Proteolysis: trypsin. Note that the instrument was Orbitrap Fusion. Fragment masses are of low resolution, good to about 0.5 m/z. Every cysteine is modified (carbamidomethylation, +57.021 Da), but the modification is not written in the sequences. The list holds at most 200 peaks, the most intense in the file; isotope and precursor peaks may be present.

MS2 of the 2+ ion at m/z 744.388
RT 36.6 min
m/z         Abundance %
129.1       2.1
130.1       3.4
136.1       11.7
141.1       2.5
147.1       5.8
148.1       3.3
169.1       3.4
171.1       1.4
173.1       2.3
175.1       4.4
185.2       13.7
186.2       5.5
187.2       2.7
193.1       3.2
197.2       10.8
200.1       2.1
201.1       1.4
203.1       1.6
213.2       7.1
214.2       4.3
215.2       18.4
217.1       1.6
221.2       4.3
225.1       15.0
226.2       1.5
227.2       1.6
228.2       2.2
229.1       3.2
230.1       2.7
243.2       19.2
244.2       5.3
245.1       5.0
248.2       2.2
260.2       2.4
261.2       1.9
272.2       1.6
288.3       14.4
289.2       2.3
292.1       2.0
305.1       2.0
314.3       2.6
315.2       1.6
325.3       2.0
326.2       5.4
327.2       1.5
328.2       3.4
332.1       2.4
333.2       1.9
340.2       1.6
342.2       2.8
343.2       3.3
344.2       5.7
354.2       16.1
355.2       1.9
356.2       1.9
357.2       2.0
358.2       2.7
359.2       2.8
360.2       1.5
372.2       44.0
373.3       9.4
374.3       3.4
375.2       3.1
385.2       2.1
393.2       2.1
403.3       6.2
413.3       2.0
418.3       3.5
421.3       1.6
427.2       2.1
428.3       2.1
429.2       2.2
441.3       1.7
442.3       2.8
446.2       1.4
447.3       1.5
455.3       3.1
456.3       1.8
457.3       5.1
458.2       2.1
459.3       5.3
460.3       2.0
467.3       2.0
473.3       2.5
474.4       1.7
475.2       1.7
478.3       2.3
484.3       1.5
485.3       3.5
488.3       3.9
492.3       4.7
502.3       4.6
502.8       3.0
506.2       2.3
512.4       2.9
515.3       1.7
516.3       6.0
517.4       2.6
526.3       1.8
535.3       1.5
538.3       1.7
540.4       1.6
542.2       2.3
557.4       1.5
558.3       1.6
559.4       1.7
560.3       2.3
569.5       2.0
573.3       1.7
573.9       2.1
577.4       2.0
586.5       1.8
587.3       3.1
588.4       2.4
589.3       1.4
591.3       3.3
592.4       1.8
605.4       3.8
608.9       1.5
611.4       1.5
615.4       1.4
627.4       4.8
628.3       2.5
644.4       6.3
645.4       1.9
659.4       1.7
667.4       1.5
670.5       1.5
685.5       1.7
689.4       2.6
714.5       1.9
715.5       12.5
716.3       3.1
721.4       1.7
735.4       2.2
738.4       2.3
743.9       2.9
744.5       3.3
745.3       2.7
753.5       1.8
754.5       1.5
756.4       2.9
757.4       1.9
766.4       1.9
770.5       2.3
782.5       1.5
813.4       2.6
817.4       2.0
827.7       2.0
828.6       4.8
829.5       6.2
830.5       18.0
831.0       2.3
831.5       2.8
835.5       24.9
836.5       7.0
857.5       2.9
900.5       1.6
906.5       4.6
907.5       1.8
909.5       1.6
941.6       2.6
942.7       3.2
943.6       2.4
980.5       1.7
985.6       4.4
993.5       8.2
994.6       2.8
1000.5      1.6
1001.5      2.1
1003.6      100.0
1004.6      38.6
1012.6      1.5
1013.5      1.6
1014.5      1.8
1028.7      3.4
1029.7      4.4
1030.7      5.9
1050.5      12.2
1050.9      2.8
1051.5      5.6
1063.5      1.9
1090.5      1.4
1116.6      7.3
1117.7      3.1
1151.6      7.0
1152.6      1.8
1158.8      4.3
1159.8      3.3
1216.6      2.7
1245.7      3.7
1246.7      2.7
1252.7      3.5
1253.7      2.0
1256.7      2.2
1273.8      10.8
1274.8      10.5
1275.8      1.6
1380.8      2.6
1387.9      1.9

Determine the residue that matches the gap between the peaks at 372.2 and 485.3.
Observed 113.1, residue mass 113.1, matched to leucine or isoleucine (L/I).

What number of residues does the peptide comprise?
13 residues long.

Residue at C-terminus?
The residue is lysine (K).

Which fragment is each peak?
147.1 = y1, 248.2 = y2, 492.3 = y4, 591.3 = y5, 738.4 = y6, 835.5 = y7, 906.5 = y8, 1003.6 = y9, 1116.6 = y10, 1245.7 = y11, 243.2 = b2, 372.2 = b3, 485.3 = b4, 129.1 = y1-H2O, 130.1 = y1-NH3, 359.2 = y3-H2O, 985.6 = y9-H2O, 225.1 = b2-H2O, 354.2 = b3-H2O, 467.3 = b4-H2O, 215.2 = a2, 344.2 = a3, 457.3 = a4, 355.2 = b3-H2O 13C, 373.3 = b3 13C, 836.5 = y7 13C, 907.5 = y8 13C, 1004.6 = y9 13C, 1117.7 = y10 13C, 1246.7 = y11 13C

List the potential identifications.
- ELEIPAPFVDETK - 99%